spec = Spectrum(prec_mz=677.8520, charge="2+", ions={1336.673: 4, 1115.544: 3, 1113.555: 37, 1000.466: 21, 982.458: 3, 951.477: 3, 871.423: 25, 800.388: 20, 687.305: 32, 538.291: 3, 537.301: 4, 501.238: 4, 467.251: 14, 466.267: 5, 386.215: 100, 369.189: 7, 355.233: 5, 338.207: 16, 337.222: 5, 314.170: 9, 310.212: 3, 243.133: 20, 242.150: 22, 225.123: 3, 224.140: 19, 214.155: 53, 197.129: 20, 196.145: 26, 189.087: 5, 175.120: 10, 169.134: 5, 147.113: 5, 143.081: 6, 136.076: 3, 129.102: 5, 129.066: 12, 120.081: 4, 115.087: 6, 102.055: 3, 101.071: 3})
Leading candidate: QILEAIGEDPNR (confident, 99%)
Modified residues: none
Molecular formula: C57H95N17O21
Cleavages seen: 8 of 11
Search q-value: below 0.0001
Protein: GTP cyclohydrolase 1 (folE, P19465)
Residues: 15-26
Observed mass: 1353.689 Da
Stretches of unproven order: Q1-I2, G7-E8, P10-N11
Peak identities:
- a1, 101.071
- Imm-E, 102.055
- y1, 175.120
- a2, 214.155
- b2-18, 224.140
- b2-17, 225.123
- b2, 242.150
- internal-LE, 243.133
- internal-LEA, 314.170
- b3-18, 337.222
- b3-17, 338.207
- b3, 355.233
- y3-17, 369.189
- y3, 386.215
- b4-18, 466.267
- b4-17, 467.251
- y4, 501.238
- b5-18, 537.301
- b5-17, 538.291
- y6, 687.305
- y7, 800.388
- y8, 871.423
- b9-18, 951.477
- y9-18, 982.458
- y9, 1000.466
- y10, 1113.555

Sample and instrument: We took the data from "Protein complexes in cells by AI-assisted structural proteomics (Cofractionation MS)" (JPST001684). Taxon: Bacillus subtilis subsp. subtilis str. 168. Recorded for this sample: strain: 168. Proteins were proteolysed with trypsin. Spectra from Q Exactive.